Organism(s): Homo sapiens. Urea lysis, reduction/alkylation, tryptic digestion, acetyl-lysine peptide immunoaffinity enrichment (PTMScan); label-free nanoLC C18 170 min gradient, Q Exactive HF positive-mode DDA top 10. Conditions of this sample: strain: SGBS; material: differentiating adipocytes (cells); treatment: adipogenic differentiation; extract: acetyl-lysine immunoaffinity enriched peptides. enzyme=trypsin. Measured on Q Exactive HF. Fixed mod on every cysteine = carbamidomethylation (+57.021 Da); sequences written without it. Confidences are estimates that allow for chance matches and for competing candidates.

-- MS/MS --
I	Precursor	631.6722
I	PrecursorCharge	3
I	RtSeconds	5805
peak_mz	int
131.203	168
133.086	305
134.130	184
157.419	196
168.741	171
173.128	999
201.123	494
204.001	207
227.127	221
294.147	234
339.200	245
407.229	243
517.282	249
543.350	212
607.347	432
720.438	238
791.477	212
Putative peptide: TVVGVGAVGMACAISILM(ox)K
How sure: 0.90
PTMs: oxidation on M18; Elemental formula: C81H145N21O24S3; Precursor error: +0.8 ppm; Cleavages seen: 6 of 18; Measured neutral mass: 1891.995 Da; Cleavage: one end was not made by the enzyme; Residues the ladder does not order: T1-V2, V3-C12, S15-I16, M18-K19
Ions assigned: 173.128 a2+, 201.123 b2+, 294.147 y2+, 339.200 b4-H2O+, 407.229 y3+, 543.350 y5-CH4SO+, 607.347 y5+, 720.438 y6+, 791.477 y7+